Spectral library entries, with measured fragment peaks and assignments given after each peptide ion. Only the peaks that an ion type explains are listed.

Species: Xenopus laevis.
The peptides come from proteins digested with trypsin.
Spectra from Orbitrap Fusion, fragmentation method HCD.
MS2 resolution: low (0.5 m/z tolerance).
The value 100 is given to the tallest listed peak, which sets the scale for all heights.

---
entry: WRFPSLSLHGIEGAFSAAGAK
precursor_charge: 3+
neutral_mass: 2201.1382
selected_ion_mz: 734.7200
mzs: [129.11, 147.07, 218.12, 275.16, 326.16, 343.17, 346.21, 591.46, 608.27, 647.95, 728.97, 776.57, 779.28, 850.31, 874.40, 893.55, 908.31, 959.43, 987.44, 988.41, 1021.48, 1078.42]
intensities: [37, 34, 13, 22, 22, 15, 24, 100, 43, 26, 32, 22, 33, 18, 17, 14, 47, 41, 62, 48, 23, 49]
ion: ["y1-H2O", "y1", "y2", "y3", "y7^2+ or b2-NH3", "b2", "y4", "b10^2+", "y13^2+", "b11^2+", "p-H2O^3+", "b14^2+", "y9", "b15^2+", "b7", "b16^2+", "y10", "a8", "b8", "b8 iso1", "y11", "y12"]
Conf.: secure, 99%

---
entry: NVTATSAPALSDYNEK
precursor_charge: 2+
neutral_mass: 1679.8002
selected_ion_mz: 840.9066
mzs: [129.14, 130.05, 186.13, 214.15, 297.10, 368.11, 390.02, 487.12, 668.11, 755.00, 1036.36, 1037.33, 1107.58, 1108.48, 1194.45, 1195.40, 1295.54, 1296.43, 1366.72, 1467.61]
intensities: [17, 20, 70, 44, 20, 16, 19, 14, 16, 20, 100, 69, 21, 18, 16, 12, 19, 18, 13, 16]
ion: ["y1-H2O", "y1-NH3", "a2", "b2", "b3-H2O", "b4-H2O", "y3", "b5", "y5", "y6", "y9", "y9 iso1", "y10", "y10 iso1", "y11", "y11 iso1", "y12", "y12 iso1", "y13", "y14"]
Conf.: secure, 99%

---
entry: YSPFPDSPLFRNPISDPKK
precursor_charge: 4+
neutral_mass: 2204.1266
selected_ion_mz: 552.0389
mzs: [129.05, 136.02, 147.09, 223.00, 250.94, 275.19, 372.20, 373.28, 571.08, 574.11, 601.46, 657.94, 670.43, 706.41, 856.18, 929.52]
intensities: [71, 88, 41, 58, 20, 21, 100, 26, 34, 31, 29, 18, 18, 32, 56, 17]
ion: ["y1-H2O", "imm Y", "y1", "a2", "b2", "y2", "y3", "y3 iso1", "y15^3+", "y5", "y10^2+", "y11^2+", "y6-NH3", "y12^2+", "y15^2+", "y16^2+"]
Conf.: secure, 99%

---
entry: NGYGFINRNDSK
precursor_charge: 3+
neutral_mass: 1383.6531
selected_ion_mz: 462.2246
mzs: [129.10, 136.07, 147.07, 172.08, 216.10, 234.11, 335.09, 423.74, 456.18, 497.33, 525.72, 607.34, 635.80, 733.20, 846.32]
intensities: [67, 98, 35, 22, 13, 80, 12, 38, 23, 24, 100, 13, 21, 25, 26]
ion: ["y1-H2O", "imm Y", "y1", "b2", "y2-H2O", "y2", "b3", "y7^2+", "p-H2O^3+", "y8^2+", "y9^2+", "y10^2+", "y11^2+", "y6", "y7"]
Conf.: secure, 99%

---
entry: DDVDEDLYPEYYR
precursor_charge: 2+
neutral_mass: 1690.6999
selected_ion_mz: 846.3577
mzs: [136.12, 175.09, 231.01, 445.15, 501.23, 727.16, 728.18, 890.23, 1003.35, 1118.40, 1247.49, 1362.51, 1363.43]
intensities: [45, 27, 37, 25, 20, 100, 38, 56, 29, 31, 25, 32, 34]
ion: ["imm Y", "y1", "b2", "b4", "y3", "y5", "y5 iso1", "y6", "y7", "y8", "y9", "y10", "y10 iso1"]
Conf.: secure, 99%